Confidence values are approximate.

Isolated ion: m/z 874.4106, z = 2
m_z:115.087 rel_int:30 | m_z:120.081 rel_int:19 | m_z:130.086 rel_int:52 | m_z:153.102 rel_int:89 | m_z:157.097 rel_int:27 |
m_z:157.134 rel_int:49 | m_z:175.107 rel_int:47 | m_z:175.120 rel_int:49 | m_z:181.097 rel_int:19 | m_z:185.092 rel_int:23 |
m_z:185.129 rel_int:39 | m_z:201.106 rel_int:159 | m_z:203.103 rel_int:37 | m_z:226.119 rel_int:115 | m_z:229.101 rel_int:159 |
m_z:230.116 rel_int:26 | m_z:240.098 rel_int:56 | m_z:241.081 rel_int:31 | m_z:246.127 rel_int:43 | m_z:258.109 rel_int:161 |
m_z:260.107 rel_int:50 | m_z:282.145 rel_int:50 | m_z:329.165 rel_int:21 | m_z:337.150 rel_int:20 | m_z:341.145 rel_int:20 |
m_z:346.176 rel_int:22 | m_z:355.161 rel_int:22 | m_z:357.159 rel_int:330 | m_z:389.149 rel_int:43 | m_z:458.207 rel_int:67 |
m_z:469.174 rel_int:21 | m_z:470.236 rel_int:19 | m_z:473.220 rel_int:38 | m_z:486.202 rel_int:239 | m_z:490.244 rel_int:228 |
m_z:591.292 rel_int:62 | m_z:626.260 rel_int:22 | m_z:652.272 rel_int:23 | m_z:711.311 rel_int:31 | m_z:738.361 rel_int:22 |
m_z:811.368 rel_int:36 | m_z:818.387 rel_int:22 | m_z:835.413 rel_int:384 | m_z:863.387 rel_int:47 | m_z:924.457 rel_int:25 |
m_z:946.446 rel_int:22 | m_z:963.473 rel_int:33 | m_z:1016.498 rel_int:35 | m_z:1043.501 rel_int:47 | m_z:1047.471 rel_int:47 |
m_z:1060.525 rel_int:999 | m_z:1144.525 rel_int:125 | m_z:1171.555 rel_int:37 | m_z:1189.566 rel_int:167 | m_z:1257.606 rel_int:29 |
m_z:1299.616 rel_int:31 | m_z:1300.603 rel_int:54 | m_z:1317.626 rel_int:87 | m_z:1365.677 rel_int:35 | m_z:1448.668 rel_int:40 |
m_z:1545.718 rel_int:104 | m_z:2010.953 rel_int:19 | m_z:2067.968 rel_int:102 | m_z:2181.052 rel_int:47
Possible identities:
  TTPMQEPQPFTPMSR: 99%
Modified residues: none
Precursor error: -0.2 ppm
Bonds covered: 11 of 14
Fragment ions:
175.12: y1 +R
490.24: y4 +PMS
591.29: y5 +T
738.36: y6 +F
835.41: y7 +P
963.47: y8 +Q
1060.53: y9 +P
1189.57: y10 +E
1317.63: y11 +Q
1448.67: y12 +M
1545.72: y13 +P
203.10: b2 +TT
473.22: y4-NH3
818.39: y7-NH3
946.45: y8-NH3
1043.50: y9-NH3
1171.56: y10-H2O
1299.62: y11-H2O
1300.60: y11-NH3
185.09: b2-H2O
282.15: b3-H2O
175.11: a2
201.11: int(PM-CO)
226.12: int(PQ)
229.10: int(PM)
230.12: int(QE-CO)
240.10: int(QE-H2O)
258.11: int(QE)
260.11: int(MQ)
337.15: int(QEP-H2O)
346.18: int(PFT)
355.16: int(QEP)
357.16: int(PMQ)
389.15: int(MQE)
458.21: int(TPMQ)
486.20: int(PMQE)
711.31: int(PMQEPQ)
120.08: immonium F

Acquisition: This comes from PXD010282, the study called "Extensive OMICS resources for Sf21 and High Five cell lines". Organisms in this study: Spodoptera frugiperda and Trichoplusia ni. Sample conditions: strain: Sf21; material: cells; extract: tryptic peptides, high pH reversed-phase prefractionated; method: MaxQuant Andromeda peak list, HCD FTMS. Peptides were produced with trypsin as the protease. The peak lists were processed by MaxQuant, which moves fragments of known charge to their 1+ m/z.